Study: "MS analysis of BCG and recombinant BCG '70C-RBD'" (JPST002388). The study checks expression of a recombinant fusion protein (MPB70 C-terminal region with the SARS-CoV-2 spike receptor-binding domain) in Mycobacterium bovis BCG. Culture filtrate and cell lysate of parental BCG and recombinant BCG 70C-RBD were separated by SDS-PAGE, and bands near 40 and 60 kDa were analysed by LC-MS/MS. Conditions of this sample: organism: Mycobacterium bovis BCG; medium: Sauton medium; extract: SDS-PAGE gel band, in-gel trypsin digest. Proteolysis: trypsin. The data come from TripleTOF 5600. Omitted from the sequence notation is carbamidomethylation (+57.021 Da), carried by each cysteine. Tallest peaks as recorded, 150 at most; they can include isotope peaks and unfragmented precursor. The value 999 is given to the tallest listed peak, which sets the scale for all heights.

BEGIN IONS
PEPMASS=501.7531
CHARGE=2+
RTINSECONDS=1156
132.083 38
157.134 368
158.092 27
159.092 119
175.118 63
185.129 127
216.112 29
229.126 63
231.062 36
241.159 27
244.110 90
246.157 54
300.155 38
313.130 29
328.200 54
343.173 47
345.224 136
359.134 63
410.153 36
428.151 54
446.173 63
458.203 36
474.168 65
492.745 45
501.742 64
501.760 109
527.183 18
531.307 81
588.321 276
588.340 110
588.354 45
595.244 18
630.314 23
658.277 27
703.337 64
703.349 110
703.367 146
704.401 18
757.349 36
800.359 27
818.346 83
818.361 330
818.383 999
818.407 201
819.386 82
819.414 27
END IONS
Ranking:
1. AIDDGWVAR (prob. 99%)
Mass error: -1.4 ppm
Neutral mass: 1001.492 Da
Order taken from the database: A1-I2
Peak annotations:
* 818.38 = y7
* 157.13 = a2
* 588.32 = y5
* 345.22 = y3
* 185.13 = b2
* 159.09 = W immonium
* 703.35 = y6
* 819.39 = y7 13C
* 531.31 = y4
* 175.12 = y1
* 229.13 = y2-NH3
* 359.13 = int. DGW
* 328.20 = y3-NH3
* 246.16 = y2
* 343.17 = y6-H2O++
* 492.75 = precursor-H2O++
* 300.16 = b3
* 757.35 = b7
* 231.06 = int. DD
* 458.20 = int. DGWV
* 158.09 = y1-NH3
* 658.28 = b6
* 800.36 = y7-H2O